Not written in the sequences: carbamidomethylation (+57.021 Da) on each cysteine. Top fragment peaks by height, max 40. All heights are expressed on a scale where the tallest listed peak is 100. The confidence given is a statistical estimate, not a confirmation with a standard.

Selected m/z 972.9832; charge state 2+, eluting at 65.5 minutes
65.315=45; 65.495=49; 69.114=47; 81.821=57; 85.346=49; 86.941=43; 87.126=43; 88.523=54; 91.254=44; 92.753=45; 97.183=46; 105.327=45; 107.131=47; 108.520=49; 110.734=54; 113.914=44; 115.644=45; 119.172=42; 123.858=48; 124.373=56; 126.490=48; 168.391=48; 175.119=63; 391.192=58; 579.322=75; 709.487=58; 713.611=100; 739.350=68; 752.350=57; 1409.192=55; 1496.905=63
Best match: GVTIAHCPLSNQYLSER (confidence 90%)
Chemical formula: C83H133N25O27S | Calculated mass: 1943.9523 Da | Explained intensity: 20% | Bonds covered: 5 of 16 | Species: Cryptococcus neoformans | Order not shown by the fragments: G1-A5, P8-L14, S15-E16
Fragment assignments:
65.315=45 = none; 65.495=49 = none; 69.114=47 = none; 81.821=57 = none; 85.346=49 = none; 86.941=43 = none; 87.126=43 = none; 88.523=54 = none; 91.254=44 = none; 92.753=45 = none; 97.183=46 = none; 105.327=45 = none; 107.131=47 = none; 108.520=49 = none; 110.734=54 = none; 113.914=44 = none; 115.644=45 = none; 119.172=42 = none; 123.858=48 = none; 124.373=56 = none; 126.490=48 = none; 168.391=48 = none; 175.119=63 = y1; 391.192=58 = y3; 579.322=75 = b6; 709.487=58 = none; 713.611=100 = none; 739.350=68 = b7; 752.350=57 = y12^2+; 1409.192=55 = none; 1496.905=63 = none

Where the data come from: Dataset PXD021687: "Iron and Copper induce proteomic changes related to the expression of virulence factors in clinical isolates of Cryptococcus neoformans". Derived from Cryptococcus neoformans VNI. The sample: strain: clinical isolate 2807 (VNI); material: cytoplasmic protein extract of yeast cells; medium: minimal medium. The digest was prepared with trypsin. The mass spectrometer used for acquisition was Q Exactive HF.